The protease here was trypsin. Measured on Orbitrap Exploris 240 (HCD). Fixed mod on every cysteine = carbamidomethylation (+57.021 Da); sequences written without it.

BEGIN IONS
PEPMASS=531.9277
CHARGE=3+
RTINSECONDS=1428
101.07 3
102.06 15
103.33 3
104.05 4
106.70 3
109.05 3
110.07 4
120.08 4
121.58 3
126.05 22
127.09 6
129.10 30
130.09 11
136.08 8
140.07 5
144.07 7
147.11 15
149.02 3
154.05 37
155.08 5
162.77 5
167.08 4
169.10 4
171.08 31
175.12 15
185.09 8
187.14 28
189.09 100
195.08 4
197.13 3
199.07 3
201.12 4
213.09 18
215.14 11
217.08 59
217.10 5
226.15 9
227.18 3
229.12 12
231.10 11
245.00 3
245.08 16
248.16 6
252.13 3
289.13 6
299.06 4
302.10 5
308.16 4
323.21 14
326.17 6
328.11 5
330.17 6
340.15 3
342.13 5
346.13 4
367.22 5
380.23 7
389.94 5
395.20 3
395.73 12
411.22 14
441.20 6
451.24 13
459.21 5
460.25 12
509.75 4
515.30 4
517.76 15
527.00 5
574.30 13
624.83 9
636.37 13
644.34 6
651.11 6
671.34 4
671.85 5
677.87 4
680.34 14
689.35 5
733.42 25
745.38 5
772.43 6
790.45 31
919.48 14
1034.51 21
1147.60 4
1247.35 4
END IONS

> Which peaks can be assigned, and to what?
y1 = 147.11 | y2 = 248.16 | y3 = 411.22 | y5 = 636.37 | y6 = 733.42 | y6++ = 367.22 | y7 = 790.45 | y7++ = 395.73 | y8 = 919.48 | y8++ = 460.25 | y9 = 1034.51 | y9++ = 517.76 | y10 = 1147.60 | y10++ = 574.30 | y11++ = 624.83 | y12++ = 689.35 | b2 = 217.08 | b3 = 346.13 | y1-H2O = 129.10 | y1-NH3 = 130.09 | y7-H2O = 772.43 | y8-H2O++ = 451.24 | y12-H2O++ = 680.34 | b2-H2O = 199.07 | b3-H2O = 328.11 | a2 = 189.09 | internal-GP-CO = 127.09 | internal-GP = 155.08 | internal-TL-CO = 187.14 | internal-TL-H2O = 197.13 | internal-LD-CO = 201.12 | internal-ET-H2O = 213.09 | internal-TL = 215.14 | internal-PK = 226.15 | internal-LD = 229.12 | internal-ET = 231.10 | internal-DE = 245.08 | internal-GPP = 252.13 | internal-DEG = 302.10 | internal-PPK = 323.21 | internal-TLD = 330.17 | internal-GPPK = 380.23 | immonium E = 102.06 | immonium Y = 136.08

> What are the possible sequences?
SEETLDEGPPKYTK
Confidence in the match: confident

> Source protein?
Peptidyl-prolyl cis-trans isomerase FKBP3 (FKBP3, Q00688), residues 100 to 113.